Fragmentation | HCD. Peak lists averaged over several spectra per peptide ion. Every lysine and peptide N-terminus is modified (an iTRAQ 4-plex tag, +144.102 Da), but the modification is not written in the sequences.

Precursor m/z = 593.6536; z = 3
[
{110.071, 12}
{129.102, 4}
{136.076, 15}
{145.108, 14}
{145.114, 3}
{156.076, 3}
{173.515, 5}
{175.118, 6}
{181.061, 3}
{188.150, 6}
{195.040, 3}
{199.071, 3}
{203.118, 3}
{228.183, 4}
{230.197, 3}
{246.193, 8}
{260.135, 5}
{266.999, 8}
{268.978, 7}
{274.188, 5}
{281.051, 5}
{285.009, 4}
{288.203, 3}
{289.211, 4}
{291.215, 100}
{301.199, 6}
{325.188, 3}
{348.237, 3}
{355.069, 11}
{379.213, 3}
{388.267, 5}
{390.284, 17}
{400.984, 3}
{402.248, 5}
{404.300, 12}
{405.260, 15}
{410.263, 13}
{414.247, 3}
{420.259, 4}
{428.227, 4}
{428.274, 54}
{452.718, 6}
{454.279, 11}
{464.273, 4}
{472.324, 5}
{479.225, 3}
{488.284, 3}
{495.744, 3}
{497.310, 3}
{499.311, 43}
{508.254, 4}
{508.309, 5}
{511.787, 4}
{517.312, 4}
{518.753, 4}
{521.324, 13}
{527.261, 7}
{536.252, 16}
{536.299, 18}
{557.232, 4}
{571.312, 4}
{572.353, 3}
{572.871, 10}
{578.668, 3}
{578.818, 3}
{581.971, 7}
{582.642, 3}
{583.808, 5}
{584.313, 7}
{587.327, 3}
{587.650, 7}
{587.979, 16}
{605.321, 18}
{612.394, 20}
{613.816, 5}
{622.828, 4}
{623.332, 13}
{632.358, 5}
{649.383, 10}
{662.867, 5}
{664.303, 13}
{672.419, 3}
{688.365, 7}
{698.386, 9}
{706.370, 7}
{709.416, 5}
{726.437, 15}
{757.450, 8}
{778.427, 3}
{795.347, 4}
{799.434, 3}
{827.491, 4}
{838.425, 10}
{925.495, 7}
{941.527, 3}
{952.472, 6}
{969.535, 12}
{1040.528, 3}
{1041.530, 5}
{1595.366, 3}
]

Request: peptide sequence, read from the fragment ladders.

From precursor m/z 593.6536 and charge 3+, the neutral mass comes to 1777.939 Da.

y series from the C-terminal end, starting value H2O + H+ (19.018):
y1 291.215: +272.197 = K(+144.10)
y2 428.274: +137.059 = H
y3 499.311: +71.037 = A
y4 612.394: +113.083 = L/I
y5 726.437: +114.043 = N
y6 827.491: +101.054 = T
y7 941.527: +114.036 = N
End of the y ladder to MH+: 837.42 = residues not identified by this step

From a start of one proton (1.007), the b ions read from the N-terminal end:
b2 405.260: +404.253 = a gap, perhaps F + L/I, after taking off the terminal +144.10
b3 536.299: +131.039 = M
b4 623.332: +87.033 = S
b6 838.425: +215.093 = a gap, perhaps N + T, or Q + S
b7 952.472: +114.047 = N

These singly charged ions give only part of the sequence: [gap 404.253]MS[gap 215.093]NTNLAHK. Mass does not tell L from I, so L stands for either.

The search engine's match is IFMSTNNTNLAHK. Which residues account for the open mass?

The gap of 404.253 is [iTRAQ4plex]-IF, calculated 404.255.
The gap of 215.093 is TN, calculated 215.091.
Its calculated mass is 1777.939 Da, and the precursor gives 1777.939.

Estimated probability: 0.99
Identified fragments: immonium H = 110.071, whole tag = 145.108, a1 = 230.197, y1-NH3 = 274.188, y1 = 291.215, b2 = 405.260, y2-H2O = 410.263, y6++ = 414.247, y2 = 428.274, y3 = 499.311, a3 = 508.309, b3 = 536.299, y9++ = 578.818, precursor-H2O+++ = 587.650, precursor-NH3+++ = 587.979, b4-H2O = 605.321, y4 = 612.394, y10-NH3++ = 613.816, b4 = 623.332, b5-H2O = 706.370, y5-NH3 = 709.416, y5 = 726.437, y6 = 827.491, b6 = 838.425, y7 = 941.527, b7 = 952.472